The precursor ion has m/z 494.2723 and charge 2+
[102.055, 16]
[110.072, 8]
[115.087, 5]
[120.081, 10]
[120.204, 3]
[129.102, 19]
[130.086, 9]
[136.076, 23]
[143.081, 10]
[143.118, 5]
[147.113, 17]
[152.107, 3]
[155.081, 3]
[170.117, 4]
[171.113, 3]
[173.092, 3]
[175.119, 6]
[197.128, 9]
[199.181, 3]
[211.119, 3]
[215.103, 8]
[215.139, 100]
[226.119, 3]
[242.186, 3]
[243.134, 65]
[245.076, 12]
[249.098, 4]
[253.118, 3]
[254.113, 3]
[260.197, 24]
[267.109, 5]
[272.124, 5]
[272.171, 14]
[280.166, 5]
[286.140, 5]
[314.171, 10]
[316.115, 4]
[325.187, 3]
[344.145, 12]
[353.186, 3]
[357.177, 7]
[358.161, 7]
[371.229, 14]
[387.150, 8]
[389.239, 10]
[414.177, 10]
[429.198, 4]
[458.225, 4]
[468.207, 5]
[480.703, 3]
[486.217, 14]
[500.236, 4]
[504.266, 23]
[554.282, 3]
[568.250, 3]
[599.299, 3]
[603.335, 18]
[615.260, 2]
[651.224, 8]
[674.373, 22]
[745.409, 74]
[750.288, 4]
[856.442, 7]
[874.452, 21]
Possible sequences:
1) LEAAVDELK: 0.99
Molecular formula: C43H74N10O16 | Precursor error: +1.6 ppm | Matched intensity: 73% | Bond coverage: 8 of 8 | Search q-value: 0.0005 | Measured neutral mass: 986.530 Da | Order not shown by the fragments: none
Fragment assignments: 102.06 is imm E, 115.09 is int(AA-CO), 129.10 is y1-H2O, 130.09 is y1-NH3, 143.08 is int(AA), 143.12 is int(AV-CO), 147.11 is y1, 171.11 is int(AV), 215.10 is int(VD), 215.14 is a2, 242.19 is y2-H2O, 243.13 is b2, 245.08 is int(DE), 254.11 is int(EAA-H2O), 260.20 is y2, 272.12 is int(EAA), 286.14 is int(AVD), 314.17 is b3, 344.15 is int(VDE), 357.18 is int(AAVD), 358.16 is int(DEL), 371.23 is y3-H2O, 389.24 is y3, 504.27 is y4, 599.30 is b6, 603.34 is y5, 674.37 is y6, 745.41 is y7, 856.44 is y8-H2O, 874.45 is y8

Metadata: The sample originates from Drosophila melanogaster. The proteins had been digested by trypsin. Mass spectrometer Q Exactive, fragmentation HCD.